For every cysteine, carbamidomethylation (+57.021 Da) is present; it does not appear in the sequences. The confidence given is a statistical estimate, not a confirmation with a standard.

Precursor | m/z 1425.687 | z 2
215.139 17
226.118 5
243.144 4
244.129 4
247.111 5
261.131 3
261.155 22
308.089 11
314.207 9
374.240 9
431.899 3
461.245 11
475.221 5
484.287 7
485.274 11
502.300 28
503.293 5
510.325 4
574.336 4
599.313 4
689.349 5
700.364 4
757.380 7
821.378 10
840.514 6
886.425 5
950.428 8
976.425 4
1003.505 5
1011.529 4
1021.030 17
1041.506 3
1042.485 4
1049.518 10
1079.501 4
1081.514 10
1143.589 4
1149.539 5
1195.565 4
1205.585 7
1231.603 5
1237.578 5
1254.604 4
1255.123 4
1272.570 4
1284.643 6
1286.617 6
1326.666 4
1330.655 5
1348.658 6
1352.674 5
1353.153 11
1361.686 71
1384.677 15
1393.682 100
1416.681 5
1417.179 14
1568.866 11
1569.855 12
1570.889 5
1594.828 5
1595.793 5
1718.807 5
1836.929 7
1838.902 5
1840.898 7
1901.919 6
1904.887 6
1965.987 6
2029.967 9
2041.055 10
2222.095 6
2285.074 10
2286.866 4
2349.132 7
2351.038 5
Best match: TLVM(ox)LDEQGEQLERIEEGM(ox)DQINK
Confidence: probable
Next best: none close
PTMs: oxidation on M4 and oxidation on M19
Bonds covered: 13 of 23
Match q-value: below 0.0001
Neutral mass: 2849.359 Da
Interpreted peaks: 215.139 = b2; 243.144 = y2-H2O; 244.129 = y2-NH3; 261.155 = y2; 314.207 = b3; 374.240 = y3; 461.245 = b4; 475.221 = internal-VM(ox)LD; 484.287 = y4-H2O; 485.274 = y4-NH3; 502.300 = y4; 510.325 = b5-CH4SO; 574.336 = b5; 599.313 = y5-H2O; 689.349 = b6; 700.364 = y6-CH4SO; 757.380 = y7-CH4SO; 821.378 = y7; 886.425 = y8-CH4SO; 950.428 = y8; 1081.514 = y18++; 1195.565 = y20++; 1286.617 = b22-H2O++; 1330.655 = y11-H2O; 1348.658 = y11; 1393.682 = p-CH4SO++; 1416.681 = p-H2O++; 1417.179 = p-NH3++; 1718.807 = y14; 1836.929 = b16-CH4SO; 1840.898 = y16-CH4SO; 1904.887 = y16; 1965.987 = b17-CH4SO; 2029.967 = b17; 2285.074 = b20-CH4SO

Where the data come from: organism=Danio rerio. Recorded for this sample: material: whole brain homogenate. For digestion, trypsin was used. Spectra from Q Exactive.